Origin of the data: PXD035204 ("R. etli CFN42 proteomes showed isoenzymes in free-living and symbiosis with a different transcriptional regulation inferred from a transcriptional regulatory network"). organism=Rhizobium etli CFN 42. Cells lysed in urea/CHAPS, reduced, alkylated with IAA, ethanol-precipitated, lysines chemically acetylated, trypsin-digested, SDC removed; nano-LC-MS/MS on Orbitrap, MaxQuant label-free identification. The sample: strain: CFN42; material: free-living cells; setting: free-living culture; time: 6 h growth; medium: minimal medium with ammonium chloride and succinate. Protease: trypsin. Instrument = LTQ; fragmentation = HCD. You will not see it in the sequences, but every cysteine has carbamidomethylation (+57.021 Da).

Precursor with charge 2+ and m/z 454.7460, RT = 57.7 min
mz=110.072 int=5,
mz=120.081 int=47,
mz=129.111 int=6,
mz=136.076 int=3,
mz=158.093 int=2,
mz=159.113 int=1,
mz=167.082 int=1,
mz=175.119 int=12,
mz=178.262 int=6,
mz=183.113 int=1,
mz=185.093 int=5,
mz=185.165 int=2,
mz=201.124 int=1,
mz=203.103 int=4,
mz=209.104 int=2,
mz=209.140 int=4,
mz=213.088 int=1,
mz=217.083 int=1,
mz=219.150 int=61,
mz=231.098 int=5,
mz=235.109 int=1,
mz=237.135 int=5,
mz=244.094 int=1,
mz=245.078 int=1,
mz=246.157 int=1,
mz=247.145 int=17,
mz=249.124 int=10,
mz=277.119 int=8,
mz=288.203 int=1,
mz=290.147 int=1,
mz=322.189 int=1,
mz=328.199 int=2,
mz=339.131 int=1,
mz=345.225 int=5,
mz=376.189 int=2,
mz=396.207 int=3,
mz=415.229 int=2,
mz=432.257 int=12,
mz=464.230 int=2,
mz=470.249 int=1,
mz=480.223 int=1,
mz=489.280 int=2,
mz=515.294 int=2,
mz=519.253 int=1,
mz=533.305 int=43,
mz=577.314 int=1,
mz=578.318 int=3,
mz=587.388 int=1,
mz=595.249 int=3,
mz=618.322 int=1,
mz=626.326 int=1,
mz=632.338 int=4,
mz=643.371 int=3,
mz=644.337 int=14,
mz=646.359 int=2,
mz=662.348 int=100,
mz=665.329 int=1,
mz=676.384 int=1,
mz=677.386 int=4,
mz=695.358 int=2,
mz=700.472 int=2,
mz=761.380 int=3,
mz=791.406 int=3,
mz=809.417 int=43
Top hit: VFETSGIR (99%)
Modified residues: none; Theoretical neutral mass: 907.4763 Da; Cleavages seen: 7 of 7; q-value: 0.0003; Species: Rhizobium etli; Measured neutral mass: 907.477 Da; Residues the ladder does not order: none
Annotated peaks:
  175.12 y1+
  288.20 y2+
  345.23 y3+
  432.26 y4+
  533.31 y5+
  662.35 y6+
  809.42 y7+
  247.15 b2+
  376.19 b3+
  158.09 y1-NH3+
  328.20 y3-NH3+
  415.23 y4-NH3+
  515.29 y5-H2O+
  644.34 y6-H2O+
  791.41 y7-H2O+
  396.21 y7-H2O++
  219.15 a2+
  203.10 int(ET-CO)
  213.09 int(ET-H2O)
  231.10 int(ET)
  249.12 int(FE-CO)
  277.12 int(FE)
  120.08 imm F